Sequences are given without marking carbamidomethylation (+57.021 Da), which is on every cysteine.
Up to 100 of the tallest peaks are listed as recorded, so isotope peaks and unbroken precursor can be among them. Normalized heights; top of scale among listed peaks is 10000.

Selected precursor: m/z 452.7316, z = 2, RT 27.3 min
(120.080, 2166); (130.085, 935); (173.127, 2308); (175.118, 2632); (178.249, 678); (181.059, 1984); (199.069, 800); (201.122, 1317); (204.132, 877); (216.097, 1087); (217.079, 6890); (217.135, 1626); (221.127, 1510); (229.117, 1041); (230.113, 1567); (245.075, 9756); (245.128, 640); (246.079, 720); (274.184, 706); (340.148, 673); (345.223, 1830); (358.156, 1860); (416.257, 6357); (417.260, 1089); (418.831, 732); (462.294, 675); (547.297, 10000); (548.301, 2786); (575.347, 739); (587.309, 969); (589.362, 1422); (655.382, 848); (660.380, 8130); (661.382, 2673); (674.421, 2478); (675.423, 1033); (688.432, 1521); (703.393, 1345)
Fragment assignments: 175.12 y1+, 217.08 a2+, 217.14 int. LM-CO, 245.08 b2+, 245.13 int. LM, 246.08 b2+ isotope, 274.18 y2+, 340.15 b3-H2O+, 345.22 y3+, 358.16 b3+, 416.26 y4+, 417.26 y4+ isotope, 547.30 y5+, 548.30 y5+ isotope, 660.38 y6+, 661.38 y6+ isotope
Proposed sequence: DELMAAVR, 99%
Modifications: none | Theoretical neutral mass: 903.4484 Da | Mass error: +0.3 ppm | Bonds covered: 6 of 7 | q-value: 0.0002 | Protein match: 26S proteasome non-ATPase regulatory subunit 6 (PSMD6, Q15008) | Residues: 39-46 | Taxon: Homo sapiens | Measured neutral mass: 903.449 Da | Residues the ladder does not order: D1-E2

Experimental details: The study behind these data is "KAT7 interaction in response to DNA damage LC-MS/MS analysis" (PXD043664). The sample is from Homo sapiens. For digestion, trypsin was used. Acquisition details: instrument Orbitrap Exploris 480, fragmentation HCD.